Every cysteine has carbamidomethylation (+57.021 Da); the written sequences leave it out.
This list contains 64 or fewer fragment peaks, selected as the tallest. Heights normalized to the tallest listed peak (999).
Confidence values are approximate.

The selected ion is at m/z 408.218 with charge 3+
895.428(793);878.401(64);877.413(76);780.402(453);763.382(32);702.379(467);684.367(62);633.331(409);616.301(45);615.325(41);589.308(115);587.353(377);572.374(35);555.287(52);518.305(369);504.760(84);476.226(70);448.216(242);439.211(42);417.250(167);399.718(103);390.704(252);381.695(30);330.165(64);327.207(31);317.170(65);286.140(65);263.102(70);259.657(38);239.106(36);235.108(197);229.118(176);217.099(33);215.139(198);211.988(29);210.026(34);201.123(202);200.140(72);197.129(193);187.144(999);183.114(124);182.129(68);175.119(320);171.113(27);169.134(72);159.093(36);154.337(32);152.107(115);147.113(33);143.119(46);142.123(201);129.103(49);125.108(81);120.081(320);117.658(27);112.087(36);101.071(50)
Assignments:
175.119 y1
518.305 y4
259.657 y4^2
633.331 y5
317.170 y5^2
780.402 y6
390.704 y6^2
895.428 y7
448.216 y7^2
504.760 y8^2
555.287 y9^2
215.139 b2
615.325 y5-H2O
616.301 y5-NH3
763.382 y6-NH3
381.695 y6-H2O^2
877.413 y7-H2O
878.401 y7-NH3
439.211 y7-H2O^2
197.129 b2-H2O
187.144 a2
201.123 int LD-CO
229.118 int LD
235.108 int DF-CO
263.102 int DF
330.165 int TLD
112.087 immonium R-NH3
120.081 immonium F
Possible identities:
* LTLDFDTNKR (very high)
Backbone bonds with an ion: 7 of 9
Observed mass: 1221.632 Da
Order not shown by the fragments: T7-K9

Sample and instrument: Digestion: trypsin. How were the spectra acquired? On Q Exactive, using HCD.